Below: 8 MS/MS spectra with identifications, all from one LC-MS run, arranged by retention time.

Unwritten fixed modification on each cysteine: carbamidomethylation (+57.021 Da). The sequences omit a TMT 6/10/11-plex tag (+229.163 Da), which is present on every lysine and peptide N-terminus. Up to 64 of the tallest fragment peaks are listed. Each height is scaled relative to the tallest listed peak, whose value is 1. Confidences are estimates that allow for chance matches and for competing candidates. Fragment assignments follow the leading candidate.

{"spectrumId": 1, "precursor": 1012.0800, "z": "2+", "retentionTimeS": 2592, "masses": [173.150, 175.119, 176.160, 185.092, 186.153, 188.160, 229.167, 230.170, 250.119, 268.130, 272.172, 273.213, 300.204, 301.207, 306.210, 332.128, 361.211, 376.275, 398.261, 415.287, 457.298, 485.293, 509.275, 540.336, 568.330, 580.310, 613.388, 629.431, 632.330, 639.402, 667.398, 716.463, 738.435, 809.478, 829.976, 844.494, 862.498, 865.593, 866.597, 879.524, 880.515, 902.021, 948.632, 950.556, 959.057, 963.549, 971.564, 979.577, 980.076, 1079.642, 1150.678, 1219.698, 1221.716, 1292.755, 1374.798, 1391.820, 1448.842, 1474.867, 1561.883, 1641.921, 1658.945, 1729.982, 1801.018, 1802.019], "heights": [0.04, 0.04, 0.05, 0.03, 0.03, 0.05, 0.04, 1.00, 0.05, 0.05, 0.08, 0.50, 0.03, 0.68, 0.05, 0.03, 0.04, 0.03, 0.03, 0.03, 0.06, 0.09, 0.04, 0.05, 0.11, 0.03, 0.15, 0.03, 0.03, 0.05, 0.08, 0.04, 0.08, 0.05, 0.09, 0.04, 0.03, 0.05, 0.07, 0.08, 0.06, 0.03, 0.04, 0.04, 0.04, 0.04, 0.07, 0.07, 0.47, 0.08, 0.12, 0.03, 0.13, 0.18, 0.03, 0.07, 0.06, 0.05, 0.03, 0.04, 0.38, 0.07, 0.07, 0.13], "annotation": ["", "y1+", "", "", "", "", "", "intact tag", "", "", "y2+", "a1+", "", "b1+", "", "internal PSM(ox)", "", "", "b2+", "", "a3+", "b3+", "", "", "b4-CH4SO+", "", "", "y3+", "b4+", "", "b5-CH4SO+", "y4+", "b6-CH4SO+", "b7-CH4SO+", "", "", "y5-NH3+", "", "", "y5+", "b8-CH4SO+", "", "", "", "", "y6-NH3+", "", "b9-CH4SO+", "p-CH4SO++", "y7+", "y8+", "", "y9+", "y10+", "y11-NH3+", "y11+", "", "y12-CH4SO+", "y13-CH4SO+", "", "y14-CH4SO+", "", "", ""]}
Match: APSM(ox)VAAAVTYSKPR
P(correct): 99%
Modified residues: oxidation on M4 | Precursor error: +5.8 ppm | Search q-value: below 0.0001 | Organism: Mus musculus

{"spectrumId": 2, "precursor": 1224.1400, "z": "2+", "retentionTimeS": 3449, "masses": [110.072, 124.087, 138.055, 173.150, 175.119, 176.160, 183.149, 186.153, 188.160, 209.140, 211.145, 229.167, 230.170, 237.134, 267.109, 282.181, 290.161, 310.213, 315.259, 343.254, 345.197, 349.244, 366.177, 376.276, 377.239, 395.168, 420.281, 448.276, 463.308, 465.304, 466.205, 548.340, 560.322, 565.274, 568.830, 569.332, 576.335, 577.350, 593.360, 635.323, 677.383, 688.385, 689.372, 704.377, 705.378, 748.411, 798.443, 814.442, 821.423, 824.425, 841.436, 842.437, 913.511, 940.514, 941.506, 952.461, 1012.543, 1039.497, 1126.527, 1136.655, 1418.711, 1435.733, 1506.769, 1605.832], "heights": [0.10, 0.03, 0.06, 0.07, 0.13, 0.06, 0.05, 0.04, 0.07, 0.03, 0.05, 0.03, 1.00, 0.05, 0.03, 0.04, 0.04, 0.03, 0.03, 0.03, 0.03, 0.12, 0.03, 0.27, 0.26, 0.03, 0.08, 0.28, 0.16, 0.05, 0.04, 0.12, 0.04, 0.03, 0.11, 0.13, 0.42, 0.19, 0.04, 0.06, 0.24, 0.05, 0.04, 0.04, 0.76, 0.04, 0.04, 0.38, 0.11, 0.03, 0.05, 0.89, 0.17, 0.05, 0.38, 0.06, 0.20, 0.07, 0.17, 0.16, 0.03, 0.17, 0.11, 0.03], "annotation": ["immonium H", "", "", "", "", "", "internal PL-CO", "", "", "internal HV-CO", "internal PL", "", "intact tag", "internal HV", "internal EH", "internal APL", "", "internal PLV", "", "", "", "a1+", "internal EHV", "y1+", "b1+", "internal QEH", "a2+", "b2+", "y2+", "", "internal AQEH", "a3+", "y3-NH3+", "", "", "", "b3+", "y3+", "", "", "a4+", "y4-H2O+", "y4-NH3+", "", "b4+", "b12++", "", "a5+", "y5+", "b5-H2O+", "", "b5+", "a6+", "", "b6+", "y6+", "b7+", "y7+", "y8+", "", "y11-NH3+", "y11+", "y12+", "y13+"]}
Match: FAQEHVAPLVSSMDENSK
P(correct): 99%
Modified residues: only the fixed ones | Precursor error: +3.5 ppm | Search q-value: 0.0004 | Organism: Mus musculus

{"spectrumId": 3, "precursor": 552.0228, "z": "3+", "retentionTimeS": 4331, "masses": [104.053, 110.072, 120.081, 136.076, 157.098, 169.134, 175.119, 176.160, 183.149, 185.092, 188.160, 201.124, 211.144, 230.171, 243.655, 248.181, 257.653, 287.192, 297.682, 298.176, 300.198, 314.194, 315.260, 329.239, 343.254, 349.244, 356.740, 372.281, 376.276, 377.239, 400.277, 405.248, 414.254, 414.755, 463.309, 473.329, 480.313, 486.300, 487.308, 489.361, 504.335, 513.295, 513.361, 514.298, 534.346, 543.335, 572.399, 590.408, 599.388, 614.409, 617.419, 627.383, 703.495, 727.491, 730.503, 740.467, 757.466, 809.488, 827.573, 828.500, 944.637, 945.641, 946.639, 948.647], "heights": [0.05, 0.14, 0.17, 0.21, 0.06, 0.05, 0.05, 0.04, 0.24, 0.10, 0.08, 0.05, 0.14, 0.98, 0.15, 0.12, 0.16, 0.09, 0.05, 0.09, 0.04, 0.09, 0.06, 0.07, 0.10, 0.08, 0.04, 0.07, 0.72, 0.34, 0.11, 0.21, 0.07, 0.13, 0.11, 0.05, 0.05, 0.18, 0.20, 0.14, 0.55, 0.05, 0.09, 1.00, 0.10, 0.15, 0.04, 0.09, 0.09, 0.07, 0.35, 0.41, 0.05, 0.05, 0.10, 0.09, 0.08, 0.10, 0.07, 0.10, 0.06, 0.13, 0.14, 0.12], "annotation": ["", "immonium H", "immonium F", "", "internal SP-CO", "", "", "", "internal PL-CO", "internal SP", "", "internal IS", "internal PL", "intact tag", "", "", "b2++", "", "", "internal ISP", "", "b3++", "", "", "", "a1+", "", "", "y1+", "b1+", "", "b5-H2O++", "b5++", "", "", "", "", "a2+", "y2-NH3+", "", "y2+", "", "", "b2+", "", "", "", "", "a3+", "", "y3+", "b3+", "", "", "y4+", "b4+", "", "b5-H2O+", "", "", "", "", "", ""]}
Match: FHLISPLIQK
P(correct): 99%
Modified residues: only the fixed ones | Precursor error: +5.0 ppm | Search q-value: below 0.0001 | Organism: Mus musculus

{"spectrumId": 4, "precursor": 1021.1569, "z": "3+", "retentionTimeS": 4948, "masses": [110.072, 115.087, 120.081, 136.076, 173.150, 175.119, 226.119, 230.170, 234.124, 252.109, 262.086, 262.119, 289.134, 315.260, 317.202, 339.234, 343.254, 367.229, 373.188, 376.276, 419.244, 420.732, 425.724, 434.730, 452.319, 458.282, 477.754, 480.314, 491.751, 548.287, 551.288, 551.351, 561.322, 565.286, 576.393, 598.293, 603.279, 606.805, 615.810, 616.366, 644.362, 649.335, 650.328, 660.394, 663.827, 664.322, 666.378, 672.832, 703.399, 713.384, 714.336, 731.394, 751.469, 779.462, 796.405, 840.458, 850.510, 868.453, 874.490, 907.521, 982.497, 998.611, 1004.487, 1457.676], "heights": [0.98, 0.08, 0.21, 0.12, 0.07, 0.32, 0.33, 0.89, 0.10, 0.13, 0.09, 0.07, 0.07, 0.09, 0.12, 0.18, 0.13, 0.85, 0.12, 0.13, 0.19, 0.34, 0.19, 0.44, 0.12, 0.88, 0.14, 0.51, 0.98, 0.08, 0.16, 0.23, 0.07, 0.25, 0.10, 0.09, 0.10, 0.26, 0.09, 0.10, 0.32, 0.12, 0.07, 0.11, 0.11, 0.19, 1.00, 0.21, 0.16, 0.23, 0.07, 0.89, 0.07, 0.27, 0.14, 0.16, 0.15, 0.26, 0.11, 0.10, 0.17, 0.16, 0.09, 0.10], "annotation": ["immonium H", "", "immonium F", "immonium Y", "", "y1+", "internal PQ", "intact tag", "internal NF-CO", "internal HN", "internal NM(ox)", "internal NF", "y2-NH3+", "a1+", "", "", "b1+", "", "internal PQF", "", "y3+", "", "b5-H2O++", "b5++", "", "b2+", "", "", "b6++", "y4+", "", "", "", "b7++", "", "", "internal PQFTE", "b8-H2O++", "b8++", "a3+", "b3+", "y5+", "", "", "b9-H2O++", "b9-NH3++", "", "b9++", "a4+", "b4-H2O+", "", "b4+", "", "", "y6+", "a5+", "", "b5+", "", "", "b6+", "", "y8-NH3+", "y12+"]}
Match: LDWSHNFTNM(ox)LGYTDPQFTELMR
P(correct): 99%
Modified residues: oxidation on M10 | Precursor error: +5.7 ppm | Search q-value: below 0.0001

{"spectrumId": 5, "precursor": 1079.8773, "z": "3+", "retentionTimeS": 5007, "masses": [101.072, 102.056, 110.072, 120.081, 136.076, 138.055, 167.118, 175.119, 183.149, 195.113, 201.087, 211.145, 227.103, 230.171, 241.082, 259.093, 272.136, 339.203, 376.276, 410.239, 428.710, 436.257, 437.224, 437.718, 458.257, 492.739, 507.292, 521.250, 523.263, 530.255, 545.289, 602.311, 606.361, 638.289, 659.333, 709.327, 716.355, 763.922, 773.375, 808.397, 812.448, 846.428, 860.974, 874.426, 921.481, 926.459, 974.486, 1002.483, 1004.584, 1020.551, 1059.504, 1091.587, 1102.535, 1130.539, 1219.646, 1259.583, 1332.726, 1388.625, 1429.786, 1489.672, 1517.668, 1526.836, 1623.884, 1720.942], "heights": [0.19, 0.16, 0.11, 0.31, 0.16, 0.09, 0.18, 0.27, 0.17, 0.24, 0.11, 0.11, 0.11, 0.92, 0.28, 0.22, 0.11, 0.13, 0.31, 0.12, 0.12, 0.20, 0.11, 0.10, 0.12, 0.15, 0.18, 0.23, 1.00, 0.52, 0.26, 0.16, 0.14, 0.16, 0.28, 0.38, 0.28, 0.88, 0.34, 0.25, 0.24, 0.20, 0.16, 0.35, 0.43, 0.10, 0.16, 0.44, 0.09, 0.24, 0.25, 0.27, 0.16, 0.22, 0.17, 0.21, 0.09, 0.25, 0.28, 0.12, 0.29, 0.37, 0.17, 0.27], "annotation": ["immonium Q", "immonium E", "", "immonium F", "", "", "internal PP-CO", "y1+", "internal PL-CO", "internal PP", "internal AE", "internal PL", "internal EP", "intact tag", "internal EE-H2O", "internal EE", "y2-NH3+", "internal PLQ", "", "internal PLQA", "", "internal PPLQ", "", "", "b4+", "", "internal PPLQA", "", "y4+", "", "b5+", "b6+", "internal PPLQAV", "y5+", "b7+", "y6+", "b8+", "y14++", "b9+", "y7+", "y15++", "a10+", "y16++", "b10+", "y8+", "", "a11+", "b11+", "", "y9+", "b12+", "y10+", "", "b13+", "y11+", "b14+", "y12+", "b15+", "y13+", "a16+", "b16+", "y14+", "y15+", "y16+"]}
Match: GGGGSGGGGTQGAEEEPPPPLQAVLVADSFNR
P(correct): 99%
Modified residues: only the fixed ones | Precursor error: +6.2 ppm | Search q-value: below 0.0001 | Organism: Mus musculus

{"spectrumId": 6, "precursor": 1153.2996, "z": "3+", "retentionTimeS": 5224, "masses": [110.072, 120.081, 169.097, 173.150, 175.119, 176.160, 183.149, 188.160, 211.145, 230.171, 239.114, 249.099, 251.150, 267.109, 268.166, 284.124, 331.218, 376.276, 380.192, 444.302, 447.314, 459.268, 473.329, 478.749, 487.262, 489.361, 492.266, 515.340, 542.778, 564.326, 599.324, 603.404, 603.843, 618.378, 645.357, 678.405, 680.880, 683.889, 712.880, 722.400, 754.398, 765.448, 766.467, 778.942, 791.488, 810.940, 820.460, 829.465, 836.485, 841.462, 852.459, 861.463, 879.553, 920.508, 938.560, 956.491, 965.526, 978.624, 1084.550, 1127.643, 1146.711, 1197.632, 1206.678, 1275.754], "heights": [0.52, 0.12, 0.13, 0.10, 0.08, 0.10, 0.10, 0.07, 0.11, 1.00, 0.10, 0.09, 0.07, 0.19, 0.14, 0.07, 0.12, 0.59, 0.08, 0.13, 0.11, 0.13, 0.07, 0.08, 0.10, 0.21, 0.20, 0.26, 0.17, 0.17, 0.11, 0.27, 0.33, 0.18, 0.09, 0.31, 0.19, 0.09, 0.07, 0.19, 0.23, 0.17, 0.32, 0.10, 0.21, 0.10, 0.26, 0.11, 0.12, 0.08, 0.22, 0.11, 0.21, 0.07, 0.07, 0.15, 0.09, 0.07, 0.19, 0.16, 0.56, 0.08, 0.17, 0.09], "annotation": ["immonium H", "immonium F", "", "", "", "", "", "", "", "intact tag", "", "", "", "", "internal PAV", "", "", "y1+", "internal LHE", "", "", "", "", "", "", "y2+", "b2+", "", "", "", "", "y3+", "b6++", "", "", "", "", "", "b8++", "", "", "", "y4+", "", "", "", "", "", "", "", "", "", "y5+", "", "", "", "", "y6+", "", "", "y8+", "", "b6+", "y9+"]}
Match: FDKIEDM(ox)AM(ox)LTFLHEPAVLYNLK
P(correct): 99%
Modified residues: oxidation on M7 and oxidation on M9 | Precursor error: +3.6 ppm | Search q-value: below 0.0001

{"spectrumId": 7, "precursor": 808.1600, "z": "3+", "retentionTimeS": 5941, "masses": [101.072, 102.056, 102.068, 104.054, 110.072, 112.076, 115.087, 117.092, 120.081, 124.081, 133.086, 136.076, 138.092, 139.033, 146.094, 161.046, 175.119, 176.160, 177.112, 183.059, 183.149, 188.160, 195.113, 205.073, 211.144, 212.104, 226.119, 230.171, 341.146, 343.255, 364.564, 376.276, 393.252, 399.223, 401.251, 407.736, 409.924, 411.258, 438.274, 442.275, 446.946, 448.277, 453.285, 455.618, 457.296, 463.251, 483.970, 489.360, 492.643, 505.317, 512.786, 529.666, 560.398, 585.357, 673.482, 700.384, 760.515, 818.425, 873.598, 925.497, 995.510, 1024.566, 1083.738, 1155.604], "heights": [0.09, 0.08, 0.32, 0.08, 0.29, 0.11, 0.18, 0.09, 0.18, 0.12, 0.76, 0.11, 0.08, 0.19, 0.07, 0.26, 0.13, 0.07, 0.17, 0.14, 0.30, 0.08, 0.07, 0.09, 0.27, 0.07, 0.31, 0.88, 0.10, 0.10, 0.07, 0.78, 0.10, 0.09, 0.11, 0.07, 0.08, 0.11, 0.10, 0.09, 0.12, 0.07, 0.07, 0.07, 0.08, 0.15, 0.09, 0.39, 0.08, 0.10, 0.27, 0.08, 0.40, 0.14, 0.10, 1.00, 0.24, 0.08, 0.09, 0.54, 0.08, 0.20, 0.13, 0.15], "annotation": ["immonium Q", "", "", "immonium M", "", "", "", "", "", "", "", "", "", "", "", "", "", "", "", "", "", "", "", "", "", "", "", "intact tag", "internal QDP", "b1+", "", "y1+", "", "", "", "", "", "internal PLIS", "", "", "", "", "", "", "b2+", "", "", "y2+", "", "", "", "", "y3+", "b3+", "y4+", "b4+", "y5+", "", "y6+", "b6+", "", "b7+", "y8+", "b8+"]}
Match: INQDPQVMLAPLISIALK
P(correct): 99%
Modified residues: only the fixed ones | Precursor error: +6.1 ppm | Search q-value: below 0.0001 | Organism: Mus musculus

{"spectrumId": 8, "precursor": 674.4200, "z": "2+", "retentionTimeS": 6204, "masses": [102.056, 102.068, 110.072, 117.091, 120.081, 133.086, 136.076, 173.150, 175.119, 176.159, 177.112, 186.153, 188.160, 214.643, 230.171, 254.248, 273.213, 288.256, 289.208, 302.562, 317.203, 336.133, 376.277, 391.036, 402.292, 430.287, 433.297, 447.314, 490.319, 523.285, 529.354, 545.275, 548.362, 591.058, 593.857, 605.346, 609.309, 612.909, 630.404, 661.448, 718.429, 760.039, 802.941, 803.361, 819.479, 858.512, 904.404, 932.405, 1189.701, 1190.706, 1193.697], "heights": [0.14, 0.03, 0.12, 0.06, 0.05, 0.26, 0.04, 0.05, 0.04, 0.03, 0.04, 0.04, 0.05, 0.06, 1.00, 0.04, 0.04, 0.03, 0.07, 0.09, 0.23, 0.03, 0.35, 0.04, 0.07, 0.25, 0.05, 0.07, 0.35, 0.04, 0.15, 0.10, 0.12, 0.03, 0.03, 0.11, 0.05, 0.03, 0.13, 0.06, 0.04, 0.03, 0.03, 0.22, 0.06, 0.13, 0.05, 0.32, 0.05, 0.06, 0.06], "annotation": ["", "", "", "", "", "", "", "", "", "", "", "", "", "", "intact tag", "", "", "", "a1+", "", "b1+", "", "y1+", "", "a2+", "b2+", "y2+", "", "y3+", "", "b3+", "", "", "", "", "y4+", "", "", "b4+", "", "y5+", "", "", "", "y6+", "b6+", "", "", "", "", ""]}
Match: SLVTLDGGK
P(correct): 99%
Modified residues: only the fixed ones | Precursor error: +5.9 ppm | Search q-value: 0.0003 | Organism: Mus musculus

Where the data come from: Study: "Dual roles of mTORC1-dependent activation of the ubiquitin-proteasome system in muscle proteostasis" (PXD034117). The sample derives from Mus musculus. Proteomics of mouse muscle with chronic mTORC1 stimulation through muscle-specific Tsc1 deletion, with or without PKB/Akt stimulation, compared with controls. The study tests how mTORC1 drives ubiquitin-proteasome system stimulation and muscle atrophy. Conditions of this sample: material: skeletal muscle. Enzyme: trypsin. MS/MS acquired on Q Exactive HF.